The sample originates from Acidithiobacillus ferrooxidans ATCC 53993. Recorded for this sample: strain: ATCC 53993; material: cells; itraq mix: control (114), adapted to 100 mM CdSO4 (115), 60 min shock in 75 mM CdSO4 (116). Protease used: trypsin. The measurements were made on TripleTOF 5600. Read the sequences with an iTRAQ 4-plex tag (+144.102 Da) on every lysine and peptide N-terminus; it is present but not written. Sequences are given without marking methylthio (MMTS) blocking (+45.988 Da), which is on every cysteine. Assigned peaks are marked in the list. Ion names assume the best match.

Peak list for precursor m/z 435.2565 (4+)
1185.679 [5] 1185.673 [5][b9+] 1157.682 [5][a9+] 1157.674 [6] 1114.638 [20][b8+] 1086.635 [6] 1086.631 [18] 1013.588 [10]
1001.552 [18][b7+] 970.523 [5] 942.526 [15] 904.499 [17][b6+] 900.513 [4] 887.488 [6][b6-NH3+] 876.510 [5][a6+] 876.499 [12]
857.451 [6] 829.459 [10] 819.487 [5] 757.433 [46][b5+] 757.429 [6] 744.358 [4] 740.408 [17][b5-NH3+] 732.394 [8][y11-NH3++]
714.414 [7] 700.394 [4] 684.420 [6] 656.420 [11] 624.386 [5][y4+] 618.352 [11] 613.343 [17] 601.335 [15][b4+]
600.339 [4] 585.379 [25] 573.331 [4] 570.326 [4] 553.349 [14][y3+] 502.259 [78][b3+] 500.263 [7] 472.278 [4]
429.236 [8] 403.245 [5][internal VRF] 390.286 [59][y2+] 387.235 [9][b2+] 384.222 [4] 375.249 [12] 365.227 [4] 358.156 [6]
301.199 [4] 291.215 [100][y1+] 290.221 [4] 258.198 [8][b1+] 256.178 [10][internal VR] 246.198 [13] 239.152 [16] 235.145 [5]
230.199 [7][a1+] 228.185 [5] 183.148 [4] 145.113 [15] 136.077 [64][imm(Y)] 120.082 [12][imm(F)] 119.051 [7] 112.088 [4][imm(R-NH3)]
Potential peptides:
  LEDVRFPLAYVK [0.50]
  LEDVRFPIAYVK [0.50]
Mass alone cannot separate the I and L versions.
Neutral mass: 1736.997 Da